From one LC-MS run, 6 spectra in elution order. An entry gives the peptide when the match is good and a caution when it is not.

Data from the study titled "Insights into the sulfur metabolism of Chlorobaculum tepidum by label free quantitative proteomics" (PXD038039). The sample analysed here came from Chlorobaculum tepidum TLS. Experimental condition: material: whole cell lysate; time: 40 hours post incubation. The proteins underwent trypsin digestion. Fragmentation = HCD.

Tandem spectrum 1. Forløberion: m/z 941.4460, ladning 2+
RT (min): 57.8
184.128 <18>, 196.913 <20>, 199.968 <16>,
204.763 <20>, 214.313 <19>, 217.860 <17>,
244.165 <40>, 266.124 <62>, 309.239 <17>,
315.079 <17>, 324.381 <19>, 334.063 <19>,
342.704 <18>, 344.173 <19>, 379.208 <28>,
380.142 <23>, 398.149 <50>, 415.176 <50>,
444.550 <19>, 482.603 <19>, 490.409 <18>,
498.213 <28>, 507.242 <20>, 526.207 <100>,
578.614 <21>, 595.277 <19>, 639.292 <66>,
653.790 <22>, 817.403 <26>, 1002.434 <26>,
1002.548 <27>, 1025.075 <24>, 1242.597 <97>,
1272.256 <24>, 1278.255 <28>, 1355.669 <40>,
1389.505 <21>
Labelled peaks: y2 +PK = 244.165, y7 = 817.403, y11 = 1242.597, y12 +I = 1355.669, b3 +MEH = 398.149, b4 +Q = 526.207, b5 +I = 639.292, b3-H2O = 380.142, a4 = 498.213, internal HQI = 379.208
Shortlist: {"MEHQIPVNDTSQEQPK as its M+1 isotope": 0.90}
Source protein: DUF883 domain-containing protein (CT1767, Q8KBL9); Observed mass: 1880.877 Da (M+1 peak)

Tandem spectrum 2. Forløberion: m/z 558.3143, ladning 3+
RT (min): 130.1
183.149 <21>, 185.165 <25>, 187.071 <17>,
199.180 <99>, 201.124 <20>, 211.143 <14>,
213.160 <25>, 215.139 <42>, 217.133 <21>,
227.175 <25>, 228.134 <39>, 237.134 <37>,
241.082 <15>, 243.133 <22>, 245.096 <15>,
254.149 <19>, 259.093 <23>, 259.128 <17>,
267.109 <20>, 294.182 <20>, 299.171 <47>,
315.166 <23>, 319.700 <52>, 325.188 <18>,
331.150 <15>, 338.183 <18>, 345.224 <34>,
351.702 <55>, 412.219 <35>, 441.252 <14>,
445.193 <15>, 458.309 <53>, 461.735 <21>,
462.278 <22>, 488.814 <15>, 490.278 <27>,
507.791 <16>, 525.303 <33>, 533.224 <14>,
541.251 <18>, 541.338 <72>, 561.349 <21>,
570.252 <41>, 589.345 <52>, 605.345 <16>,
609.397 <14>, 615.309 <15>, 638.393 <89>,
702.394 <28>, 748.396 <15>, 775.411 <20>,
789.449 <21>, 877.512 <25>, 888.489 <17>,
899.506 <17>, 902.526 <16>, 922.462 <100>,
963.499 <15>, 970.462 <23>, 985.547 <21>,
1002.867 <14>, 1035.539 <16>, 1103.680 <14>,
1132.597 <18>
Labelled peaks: y5 = 570.252, y9 = 922.462, y9++ = 461.735, y10 +I = 1035.539, y11 +P = 1132.597, b2 +LL = 227.175, b5 +KGE = 541.338, b6 +P = 638.393, b6++ = 319.700, b11 = 1103.680, y2-H2O = 259.093, a2 = 199.180, internal IGT(-h2o) = 254.149, internal KGE = 315.166, internal KGEP = 412.219
Shortlist: {"LLKGEPIGT(-h2o)LVHVGEE": 0.35}
Observed mass: 1671.921 Da

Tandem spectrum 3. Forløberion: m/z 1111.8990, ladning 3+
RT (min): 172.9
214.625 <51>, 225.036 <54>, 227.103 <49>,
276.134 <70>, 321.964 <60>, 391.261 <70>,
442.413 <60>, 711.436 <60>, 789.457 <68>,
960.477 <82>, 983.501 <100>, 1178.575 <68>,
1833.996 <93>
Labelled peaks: y8 = 960.477, y10 +FA = 1178.575, b3 +FGA = 276.134
Shortlist: {"FGALLEKLDIPHPEYGTATTFAEAQEITNR as its M+1 isotope": 0.60}
Observed mass: 3332.675 Da (M+1 peak)

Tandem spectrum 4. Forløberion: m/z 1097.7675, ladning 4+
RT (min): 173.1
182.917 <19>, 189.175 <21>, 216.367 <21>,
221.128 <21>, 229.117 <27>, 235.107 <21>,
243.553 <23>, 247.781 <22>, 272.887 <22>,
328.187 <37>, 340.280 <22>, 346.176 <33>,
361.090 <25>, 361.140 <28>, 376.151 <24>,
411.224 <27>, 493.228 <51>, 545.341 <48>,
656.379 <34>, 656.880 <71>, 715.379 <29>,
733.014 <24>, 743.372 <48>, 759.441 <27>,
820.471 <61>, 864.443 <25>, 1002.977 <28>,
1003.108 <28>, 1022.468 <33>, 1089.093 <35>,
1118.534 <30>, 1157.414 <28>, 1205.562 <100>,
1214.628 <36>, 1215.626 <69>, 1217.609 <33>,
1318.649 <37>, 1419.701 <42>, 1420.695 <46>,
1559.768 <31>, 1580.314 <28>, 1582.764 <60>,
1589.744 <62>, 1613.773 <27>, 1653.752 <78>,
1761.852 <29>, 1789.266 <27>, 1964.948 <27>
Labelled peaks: y4 = 545.341, y6 +VD = 759.441, y9 +DED = 1118.534, y10 +S = 1205.562, y11 +I = 1318.649, y12 +T = 1419.701, y13 +Y = 1582.764, b4 = 493.228, b6 +IH = 743.372, b16 = 1964.948, b3-H2O = 346.176, a6 = 715.379, y12 13C = 1420.695
Shortlist: {"ISYEIHPEFELKDFSEYTFTQAEYTISDEDVDREIK as its M+1 isotope": 0.90}
Source protein: Trigger factor (tig, Q8KB57); Observed mass: 4387.041 Da (M+1 peak)

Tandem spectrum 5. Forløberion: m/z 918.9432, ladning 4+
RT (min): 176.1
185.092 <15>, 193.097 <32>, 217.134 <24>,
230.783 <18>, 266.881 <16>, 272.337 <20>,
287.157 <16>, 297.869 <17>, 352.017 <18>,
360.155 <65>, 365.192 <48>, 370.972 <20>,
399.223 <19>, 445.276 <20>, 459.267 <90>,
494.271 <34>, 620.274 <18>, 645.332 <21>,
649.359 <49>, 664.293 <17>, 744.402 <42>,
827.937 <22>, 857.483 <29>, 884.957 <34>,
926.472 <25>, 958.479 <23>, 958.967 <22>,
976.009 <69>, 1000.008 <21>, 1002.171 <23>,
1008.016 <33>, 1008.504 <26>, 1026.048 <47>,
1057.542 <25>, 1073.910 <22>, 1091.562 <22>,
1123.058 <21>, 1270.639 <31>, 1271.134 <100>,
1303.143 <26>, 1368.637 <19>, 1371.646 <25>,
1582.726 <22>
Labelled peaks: y4 = 459.267, y6 +AD = 645.332, y7 +V = 744.402, y8 +L = 857.483, y11++ +RFH = 649.359, y14++ +ELD = 827.937, y15++ +N = 884.957, y16++ +M(ox) = 958.479, y17++ +V = 1008.016, y18++ +V = 1057.542, y19++ +M = 1123.058, b6 = 664.293, y16-CH4SO++ = 926.472, y17-CH4SO++ = 976.009, a2 = 193.097, internal PFD = 360.155, internal LVAD = 399.223
Shortlist: {"GYKEEGTTTTPFDMVVM(ox)NELDRFHLVADVANR as its M+1 isotope": 0.90}
Source protein: Probable phosphoketolase (CT1524, Q8KCA0); Observed mass: 3671.744 Da (M+1 peak)

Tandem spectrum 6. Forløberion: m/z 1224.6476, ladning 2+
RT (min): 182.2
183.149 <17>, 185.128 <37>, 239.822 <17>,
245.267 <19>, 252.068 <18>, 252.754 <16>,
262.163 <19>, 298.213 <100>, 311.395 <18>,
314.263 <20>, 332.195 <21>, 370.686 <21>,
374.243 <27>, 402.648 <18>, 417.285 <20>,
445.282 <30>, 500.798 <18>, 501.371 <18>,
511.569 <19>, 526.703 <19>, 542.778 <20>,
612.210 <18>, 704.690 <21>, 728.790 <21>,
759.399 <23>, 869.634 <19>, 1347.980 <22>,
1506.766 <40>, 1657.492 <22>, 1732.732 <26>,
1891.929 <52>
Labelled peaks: y7 = 759.399, b2 +AL = 185.128, b3 +L = 298.213, b4 +F = 445.282, a4 = 417.285, internal LLF = 374.243
Shortlist: {"ALLFIPSEAPMELLYNQGALEK as its M+1 isotope": 0.55}
Observed mass: 2447.281 Da (M+1 peak)